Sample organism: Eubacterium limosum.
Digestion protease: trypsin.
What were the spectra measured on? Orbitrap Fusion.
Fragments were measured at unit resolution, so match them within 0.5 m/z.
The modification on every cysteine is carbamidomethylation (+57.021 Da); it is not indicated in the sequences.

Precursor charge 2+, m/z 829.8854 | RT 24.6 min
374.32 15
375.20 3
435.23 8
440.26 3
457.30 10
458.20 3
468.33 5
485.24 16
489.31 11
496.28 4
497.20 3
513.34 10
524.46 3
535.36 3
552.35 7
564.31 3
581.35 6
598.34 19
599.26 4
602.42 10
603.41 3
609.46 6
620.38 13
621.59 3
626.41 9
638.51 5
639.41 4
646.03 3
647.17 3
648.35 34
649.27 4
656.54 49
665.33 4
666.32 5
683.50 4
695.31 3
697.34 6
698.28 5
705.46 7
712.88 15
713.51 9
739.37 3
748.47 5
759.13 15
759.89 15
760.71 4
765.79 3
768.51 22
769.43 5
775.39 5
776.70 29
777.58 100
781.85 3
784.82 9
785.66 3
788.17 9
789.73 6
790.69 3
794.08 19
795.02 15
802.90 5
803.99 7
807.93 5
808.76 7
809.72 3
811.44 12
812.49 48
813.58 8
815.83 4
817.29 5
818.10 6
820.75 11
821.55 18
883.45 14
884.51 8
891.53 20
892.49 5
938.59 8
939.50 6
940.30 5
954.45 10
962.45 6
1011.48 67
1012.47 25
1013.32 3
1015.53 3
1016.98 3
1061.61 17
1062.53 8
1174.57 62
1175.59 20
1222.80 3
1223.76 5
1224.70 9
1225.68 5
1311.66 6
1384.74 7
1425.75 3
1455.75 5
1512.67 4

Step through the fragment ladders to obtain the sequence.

For precursor m/z 829.8854 and charge 2+: neutral mass 1657.756 Da.

y series, read from the C-terminus, beginning at water plus a proton (19.018):
y 435.23: +416.21 = a gap, not read here
y 598.34: +163.11 = Y
y 697.34: +99.00 = V
y 768.51: +71.17 = A
y 883.45: +114.94 = D
y 954.45: +71.00 = A
y 1011.48: +57.03 = G
y 1174.57: +163.09 = Y
y 1311.66: +137.09 = H
End of the y ladder to MH+: 347.10 = a gap, not read here

Beginning at a proton (1.007), read the b ions from the N-terminus:
b 485.24: +484.23 = a gap, not read here
b 648.35: +163.11 = Y
b 705.46: +57.11 = G
b 891.53: +186.07 = a gap, perhaps W, or A + D, or E + G, or S + V
b 962.45: +70.92 = A
b 1061.61: +99.16 = V
b 1224.70: +163.09 = Y
b 1384.74: +160.04 = C(+57.02)
b 1455.75: +71.01 = A
b 1512.67: +56.92 = G
Remainder from the last b ion to MH+ minus water: 128.08 = K/Q

What the steps support is <347.10>HYGADAVYCAG(K/Q); they leave the rest open.

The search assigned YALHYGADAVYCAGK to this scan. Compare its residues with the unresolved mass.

347.10 = YAL (calculated 347.185)
Peptide mass: 1657.756 Da (calculated).

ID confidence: almost certain, 99%
Fragment assignments: 435.23 y4, 598.34 y5, 697.34 y6, 768.51 y7, 883.45 y8, 954.45 y9, 1011.48 y10, 1174.57 y11, 1311.66 y12, 656.54 y12^2, 712.88 y13^2, 485.24 b4, 648.35 b5, 705.46 b6, 891.53 b8, 962.45 b9, 1061.61 b10, 1224.70 b11, 1384.74 b12, 1455.75 b13, 1512.67 b14, 581.35 y5-NH3, 457.30 a4, 620.38 a5, 820.75 precursor-H2O^2, 599.26 y5+i, 649.27 b5+i, 769.43 y7+i, 884.51 y8+i, 892.49 b8+i, 1012.47 y10+i, 1062.53 b10+i, 1175.59 y11+i, 1225.68 b11+i